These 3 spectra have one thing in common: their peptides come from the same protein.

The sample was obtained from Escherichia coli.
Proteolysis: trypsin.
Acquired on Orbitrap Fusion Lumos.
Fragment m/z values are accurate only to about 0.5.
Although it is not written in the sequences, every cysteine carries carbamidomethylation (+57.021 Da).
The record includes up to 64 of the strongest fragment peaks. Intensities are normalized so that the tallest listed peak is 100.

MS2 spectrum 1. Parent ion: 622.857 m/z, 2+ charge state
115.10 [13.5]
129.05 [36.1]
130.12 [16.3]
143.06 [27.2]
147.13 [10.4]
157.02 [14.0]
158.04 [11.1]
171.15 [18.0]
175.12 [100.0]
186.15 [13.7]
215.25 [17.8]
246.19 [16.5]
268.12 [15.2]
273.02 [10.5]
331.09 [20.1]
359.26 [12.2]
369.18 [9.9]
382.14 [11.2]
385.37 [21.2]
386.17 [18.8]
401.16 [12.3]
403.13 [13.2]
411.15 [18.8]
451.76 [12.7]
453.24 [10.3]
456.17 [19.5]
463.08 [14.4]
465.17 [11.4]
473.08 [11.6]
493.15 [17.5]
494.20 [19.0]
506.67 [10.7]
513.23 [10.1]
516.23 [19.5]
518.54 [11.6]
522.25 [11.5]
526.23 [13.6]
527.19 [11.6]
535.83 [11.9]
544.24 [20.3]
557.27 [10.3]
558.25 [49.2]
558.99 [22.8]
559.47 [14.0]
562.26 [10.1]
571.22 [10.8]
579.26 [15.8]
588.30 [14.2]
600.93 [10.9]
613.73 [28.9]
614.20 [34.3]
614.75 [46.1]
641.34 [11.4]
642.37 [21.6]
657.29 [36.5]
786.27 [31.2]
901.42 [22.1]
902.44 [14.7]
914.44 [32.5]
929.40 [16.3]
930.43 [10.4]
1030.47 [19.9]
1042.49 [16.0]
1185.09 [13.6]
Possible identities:
1. SSRKELANAIR: 99%
Fragment assignments:
115.10 [13.5] [none]
129.05 [36.1] [none]
130.12 [16.3] [none]
143.06 [27.2] [none]
147.13 [10.4] [none]
157.02 [14.0] [b2-H2O or y1-H2O]
158.04 [11.1] [none]
171.15 [18.0] [none]
175.12 [100.0] [y1]
186.15 [13.7] [none]
215.25 [17.8] [none]
246.19 [16.5] [none]
268.12 [15.2] [none]
273.02 [10.5] [none]
331.09 [20.1] [b3]
359.26 [12.2] [y3]
369.18 [9.9] [none]
382.14 [11.2] [none]
385.37 [21.2] [none]
386.17 [18.8] [none]
401.16 [12.3] [none]
403.13 [13.2] [none]
411.15 [18.8] [none]
451.76 [12.7] [none]
453.24 [10.3] [none]
456.17 [19.5] [y4-NH3]
463.08 [14.4] [none]
465.17 [11.4] [none]
473.08 [11.6] [y4]
493.15 [17.5] [none]
494.20 [19.0] [none]
506.67 [10.7] [none]
513.23 [10.1] [none]
516.23 [19.5] [none]
518.54 [11.6] [none]
522.25 [11.5] [none]
526.23 [13.6] [none]
527.19 [11.6] [none]
535.83 [11.9] [y9++ or b10++]
544.24 [20.3] [y5]
557.27 [10.3] [none]
558.25 [49.2] [none]
558.99 [22.8] [none]
559.47 [14.0] [none]
562.26 [10.1] [none]
571.22 [10.8] [b5-NH3]
579.26 [15.8] [y10++]
588.30 [14.2] [b5]
600.93 [10.9] [none]
613.73 [28.9] [none]
614.20 [34.3] [p-H2O++]
614.75 [46.1] [p-NH3++]
641.34 [11.4] [none]
642.37 [21.6] [none]
657.29 [36.5] [y6]
786.27 [31.2] [y7]
901.42 [22.1] [none]
902.44 [14.7] [none]
914.44 [32.5] [y8]
929.40 [16.3] [a9]
930.43 [10.4] [none]
1030.47 [19.9] [none]
1042.49 [16.0] [a10]
1185.09 [13.6] [none]

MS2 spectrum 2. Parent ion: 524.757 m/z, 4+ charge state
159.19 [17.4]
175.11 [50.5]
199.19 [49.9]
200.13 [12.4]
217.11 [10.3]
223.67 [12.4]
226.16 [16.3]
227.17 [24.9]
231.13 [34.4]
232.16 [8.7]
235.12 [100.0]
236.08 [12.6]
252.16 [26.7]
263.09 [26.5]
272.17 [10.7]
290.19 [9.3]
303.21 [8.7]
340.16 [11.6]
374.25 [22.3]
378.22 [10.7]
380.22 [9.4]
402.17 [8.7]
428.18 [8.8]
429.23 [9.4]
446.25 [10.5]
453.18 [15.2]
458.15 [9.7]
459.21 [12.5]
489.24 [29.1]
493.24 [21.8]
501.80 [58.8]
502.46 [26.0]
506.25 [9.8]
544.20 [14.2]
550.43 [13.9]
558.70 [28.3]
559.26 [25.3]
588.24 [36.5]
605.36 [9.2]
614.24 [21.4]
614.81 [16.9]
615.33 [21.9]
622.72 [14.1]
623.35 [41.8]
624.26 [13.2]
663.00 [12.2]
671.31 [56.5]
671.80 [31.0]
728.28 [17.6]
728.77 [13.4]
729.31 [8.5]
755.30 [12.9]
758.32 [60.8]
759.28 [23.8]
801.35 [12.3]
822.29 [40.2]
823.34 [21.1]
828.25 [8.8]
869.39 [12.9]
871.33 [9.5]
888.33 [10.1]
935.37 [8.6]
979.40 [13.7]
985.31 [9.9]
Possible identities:
1. DFLKHNPQNPSWADRDR: 99%
Fragment assignments:
159.19 [17.4] [imm. W]
175.11 [50.5] [y1]
199.19 [49.9] [none]
200.13 [12.4] [none]
217.11 [10.3] [none]
223.67 [12.4] [none]
226.16 [16.3] [none]
227.17 [24.9] [none]
231.13 [34.4] [none]
232.16 [8.7] [none]
235.12 [100.0] [a2]
236.08 [12.6] [none]
252.16 [26.7] [none]
263.09 [26.5] [b2]
272.17 [10.7] [none]
290.19 [9.3] [y2]
303.21 [8.7] [none]
340.16 [11.6] [none]
374.25 [22.3] [none]
378.22 [10.7] [b6++]
380.22 [9.4] [none]
402.17 [8.7] [none]
428.18 [8.8] [none]
429.23 [9.4] [y3-NH3]
446.25 [10.5] [y3]
453.18 [15.2] [none]
458.15 [9.7] [none]
459.21 [12.5] [none]
489.24 [29.1] [none]
493.24 [21.8] [none]
501.80 [58.8] [y8++]
502.46 [26.0] [none]
506.25 [9.8] [none]
544.20 [14.2] [none]
550.43 [13.9] [none]
558.70 [28.3] [y9++]
559.26 [25.3] [none]
588.24 [36.5] [none]
605.36 [9.2] [none]
614.24 [21.4] [none]
614.81 [16.9] [none]
615.33 [21.9] [y5-NH3]
622.72 [14.1] [y10++]
623.35 [41.8] [none]
624.26 [13.2] [none]
663.00 [12.2] [none]
671.31 [56.5] [y11++]
671.80 [31.0] [none]
728.28 [17.6] [y12++]
728.77 [13.4] [none]
729.31 [8.5] [none]
755.30 [12.9] [b6]
758.32 [60.8] [none]
759.28 [23.8] [none]
801.35 [12.3] [y6-NH3]
822.29 [40.2] [none]
823.34 [21.1] [none]
828.25 [8.8] [none]
869.39 [12.9] [none]
871.33 [9.5] [none]
888.33 [10.1] [none]
935.37 [8.6] [none]
979.40 [13.7] [none]
985.31 [9.9] [none]

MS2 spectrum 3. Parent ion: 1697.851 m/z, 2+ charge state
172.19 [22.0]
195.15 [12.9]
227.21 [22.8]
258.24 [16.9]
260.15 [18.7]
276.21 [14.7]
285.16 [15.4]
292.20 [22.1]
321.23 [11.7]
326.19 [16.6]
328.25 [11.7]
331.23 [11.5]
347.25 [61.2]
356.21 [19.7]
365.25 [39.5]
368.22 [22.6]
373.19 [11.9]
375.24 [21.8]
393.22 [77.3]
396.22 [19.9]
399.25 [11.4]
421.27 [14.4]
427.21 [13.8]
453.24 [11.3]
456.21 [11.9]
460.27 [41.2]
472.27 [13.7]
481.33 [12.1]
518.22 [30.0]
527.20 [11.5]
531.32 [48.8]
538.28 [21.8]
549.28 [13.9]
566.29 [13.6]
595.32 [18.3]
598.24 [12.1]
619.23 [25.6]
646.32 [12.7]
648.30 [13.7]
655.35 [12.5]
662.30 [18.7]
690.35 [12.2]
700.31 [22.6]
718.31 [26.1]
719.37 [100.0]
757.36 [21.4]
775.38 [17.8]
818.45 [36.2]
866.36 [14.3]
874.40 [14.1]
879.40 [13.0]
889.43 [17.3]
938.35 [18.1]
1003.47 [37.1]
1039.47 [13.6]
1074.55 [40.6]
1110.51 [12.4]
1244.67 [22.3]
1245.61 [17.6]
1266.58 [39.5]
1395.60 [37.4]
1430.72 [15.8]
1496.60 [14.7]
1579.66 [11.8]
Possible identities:
1. TPGHPEVGYTAGVETTTGPLGQGIANAVGMAIAEK: 99%
Fragment assignments:
172.19 [22.0] [none]
195.15 [12.9] [none]
227.21 [22.8] [none]
258.24 [16.9] [none]
260.15 [18.7] [none]
276.21 [14.7] [y2]
285.16 [15.4] [none]
292.20 [22.1] [none]
321.23 [11.7] [none]
326.19 [16.6] [none]
328.25 [11.7] [none]
331.23 [11.5] [none]
347.25 [61.2] [y3]
356.21 [19.7] [none]
365.25 [39.5] [a4]
368.22 [22.6] [none]
373.19 [11.9] [none]
375.24 [21.8] [b4-H2O]
393.22 [77.3] [b4]
396.22 [19.9] [none]
399.25 [11.4] [none]
421.27 [14.4] [none]
427.21 [13.8] [none]
453.24 [11.3] [none]
456.21 [11.9] [none]
460.27 [41.2] [y4]
472.27 [13.7] [b5-H2O]
481.33 [12.1] [none]
518.22 [30.0] [none]
527.20 [11.5] [none]
531.32 [48.8] [y5]
538.28 [21.8] [none]
549.28 [13.9] [none]
566.29 [13.6] [none]
595.32 [18.3] [none]
598.24 [12.1] [none]
619.23 [25.6] [b6]
646.32 [12.7] [none]
648.30 [13.7] [none]
655.35 [12.5] [none]
662.30 [18.7] [y6]
690.35 [12.2] [a7]
700.31 [22.6] [b7-H2O]
718.31 [26.1] [b7]
719.37 [100.0] [y7]
757.36 [21.4] [b8-H2O]
775.38 [17.8] [b8]
818.45 [36.2] [y8]
866.36 [14.3] [none]
874.40 [14.1] [none]
879.40 [13.0] [none]
889.43 [17.3] [y9]
938.35 [18.1] [b9]
1003.47 [37.1] [y10]
1039.47 [13.6] [b10]
1074.55 [40.6] [y11]
1110.51 [12.4] [b11]
1244.67 [22.3] [y13]
1245.61 [17.6] [y13 M+1]
1266.58 [39.5] [b13]
1395.60 [37.4] [b14]
1430.72 [15.8] [none]
1496.60 [14.7] [b15]
1579.66 [11.8] [b16-H2O]

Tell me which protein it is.
Transketolase 1 (tktA, P27302).

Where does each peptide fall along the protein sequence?
SSRKELANAIR (2-12), DFLKHNPQNPSWADRDR (43-59), TPGHPEVGYTAGVETTTGPLGQGIANAVGMAIAEK (97-131).

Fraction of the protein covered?
Coverage: 63 of 663 residues, 10%.